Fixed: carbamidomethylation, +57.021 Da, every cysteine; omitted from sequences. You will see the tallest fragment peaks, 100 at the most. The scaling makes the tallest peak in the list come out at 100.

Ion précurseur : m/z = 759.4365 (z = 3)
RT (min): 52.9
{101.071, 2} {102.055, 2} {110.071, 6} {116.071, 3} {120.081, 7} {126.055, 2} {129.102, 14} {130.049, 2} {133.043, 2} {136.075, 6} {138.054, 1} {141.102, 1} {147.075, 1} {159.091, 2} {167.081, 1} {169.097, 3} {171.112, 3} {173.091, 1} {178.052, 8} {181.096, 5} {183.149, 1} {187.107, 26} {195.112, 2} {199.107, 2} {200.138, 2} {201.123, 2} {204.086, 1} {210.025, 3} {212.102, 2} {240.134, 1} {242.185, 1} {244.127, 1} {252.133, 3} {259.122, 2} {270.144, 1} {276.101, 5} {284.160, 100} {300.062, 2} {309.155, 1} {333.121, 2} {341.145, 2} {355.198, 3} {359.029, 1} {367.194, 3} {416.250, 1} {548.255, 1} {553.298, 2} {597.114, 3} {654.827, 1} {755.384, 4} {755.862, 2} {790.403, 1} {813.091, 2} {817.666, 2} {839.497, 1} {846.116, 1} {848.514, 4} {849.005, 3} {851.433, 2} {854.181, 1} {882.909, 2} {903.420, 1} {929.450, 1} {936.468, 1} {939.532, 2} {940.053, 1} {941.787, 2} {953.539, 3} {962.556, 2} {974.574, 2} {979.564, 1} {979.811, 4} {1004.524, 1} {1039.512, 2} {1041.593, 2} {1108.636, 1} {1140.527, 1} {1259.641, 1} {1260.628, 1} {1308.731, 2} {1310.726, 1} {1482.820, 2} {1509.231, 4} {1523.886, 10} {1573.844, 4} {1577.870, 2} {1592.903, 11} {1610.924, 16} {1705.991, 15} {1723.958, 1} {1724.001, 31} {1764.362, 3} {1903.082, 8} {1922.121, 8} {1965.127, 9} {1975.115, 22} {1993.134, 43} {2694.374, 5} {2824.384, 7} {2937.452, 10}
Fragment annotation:
187.107 y2
284.160 y3
355.198 y4
553.298 y6
242.185 b2
416.250 b4
1523.886 b15
1610.924 b16
1724.001 b17
1922.121 b19
1993.134 b20
169.097 y2-H2O
979.564 b10-H2O
1592.903 b16-H2O
1705.991 b17-H2O
1975.115 b20-H2O
171.112 int. AV
173.091 int. TA
181.096 int. PT-H2O
195.112 int. PP
199.107 int. PT
201.123 int. LS
252.133 int. PTA-H2O
270.144 int. PTA
367.194 int. PTAP
Candidates, best first:
1. KLSSPAVINSRVSAISLPTAPPA (90%)
Modifications: none | Theoretical neutral mass: 2275.2900 Da | Matched intensity: 60% | Bond coverage: 8 of 22 | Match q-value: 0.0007 | Protein's organism: Homo sapiens | Measured neutral mass: 2275.288 Da | Order taken from the database: K1-L2, P5-I15, P18-T19, P22-A23

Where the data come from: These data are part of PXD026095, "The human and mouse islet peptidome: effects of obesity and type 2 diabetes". The study covers Homo sapiens and Mus musculus. There was no protease digestion in this experiment. Tandem mass spectra were obtained on Q Exactive.